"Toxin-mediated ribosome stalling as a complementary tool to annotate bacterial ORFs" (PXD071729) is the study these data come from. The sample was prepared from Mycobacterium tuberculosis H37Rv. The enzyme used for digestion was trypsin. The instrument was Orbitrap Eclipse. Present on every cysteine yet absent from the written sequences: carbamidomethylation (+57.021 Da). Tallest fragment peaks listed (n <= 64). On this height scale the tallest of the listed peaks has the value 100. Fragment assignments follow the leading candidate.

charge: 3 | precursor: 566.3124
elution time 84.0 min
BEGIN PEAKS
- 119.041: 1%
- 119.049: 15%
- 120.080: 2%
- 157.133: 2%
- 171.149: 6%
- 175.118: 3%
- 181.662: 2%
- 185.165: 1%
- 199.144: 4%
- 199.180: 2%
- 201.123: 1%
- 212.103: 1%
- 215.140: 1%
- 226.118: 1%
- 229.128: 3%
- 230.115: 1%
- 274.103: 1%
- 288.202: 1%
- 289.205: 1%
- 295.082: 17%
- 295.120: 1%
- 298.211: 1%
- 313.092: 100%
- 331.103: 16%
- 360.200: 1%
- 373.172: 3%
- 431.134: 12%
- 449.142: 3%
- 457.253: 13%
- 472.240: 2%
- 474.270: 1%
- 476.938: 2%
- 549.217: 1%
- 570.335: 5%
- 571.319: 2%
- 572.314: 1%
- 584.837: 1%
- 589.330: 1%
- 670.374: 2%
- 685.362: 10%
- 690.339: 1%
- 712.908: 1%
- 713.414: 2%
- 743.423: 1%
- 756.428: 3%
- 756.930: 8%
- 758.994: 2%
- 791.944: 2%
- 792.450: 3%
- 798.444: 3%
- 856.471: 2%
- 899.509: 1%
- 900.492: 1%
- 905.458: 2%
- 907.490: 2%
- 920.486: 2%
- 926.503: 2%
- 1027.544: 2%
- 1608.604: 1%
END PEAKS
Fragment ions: 175.118 y1, 360.200 y4, 457.253 y5, 229.128 y5^2+, 570.335 y6, 685.362 y7, 798.444 y8, 926.503 y9, 1027.544 y10, 199.144 b2, 298.211 b3, 670.374 b7, 171.149 a2
What it could be:
1. VVVTGDVTQIDLPGGAR, 0.99
PTMs: none
Calculated monoisotopic mass: 1695.9155 Da
Precursor mass error: -0.1 ppm
Intensity explained: 19%
Bonds covered: 10 of 16
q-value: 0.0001
Source protein: PhoH-like protein (Rv2368c, P9WIA3)